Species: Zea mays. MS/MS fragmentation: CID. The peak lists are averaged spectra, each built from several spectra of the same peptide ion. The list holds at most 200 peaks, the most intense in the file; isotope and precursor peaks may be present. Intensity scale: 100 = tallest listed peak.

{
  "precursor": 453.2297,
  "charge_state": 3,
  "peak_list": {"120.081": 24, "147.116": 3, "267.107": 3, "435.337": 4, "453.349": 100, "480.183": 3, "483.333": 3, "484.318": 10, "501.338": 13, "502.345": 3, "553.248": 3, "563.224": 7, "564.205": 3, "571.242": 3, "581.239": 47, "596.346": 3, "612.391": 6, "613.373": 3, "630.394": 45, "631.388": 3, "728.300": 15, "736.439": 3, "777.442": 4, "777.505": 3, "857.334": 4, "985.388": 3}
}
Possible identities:
1. EHANEFEQLLK, 0.99
Modifications: none; Monoisotopic mass: 1356.6674 Da; Explained intensity: 62%
Fragment ions: 147.12 [y1]; 501.34 [y4]; 630.39 [y5]; 777.44 [y6]; 267.11 [b2]; 581.24 [b5]; 728.30 [b6]; 857.33 [b7]; 985.39 [b8]; 483.33 [y4-H2O]; 484.32 [y4-NH3]; 612.39 [y5-H2O]; 613.37 [y5-NH3]; 563.22 [b5-H2O]; 564.21 [b5-NH3]; 120.08 [F immonium]; 502.35 [y4 iso1]; 631.39 [y5 iso1]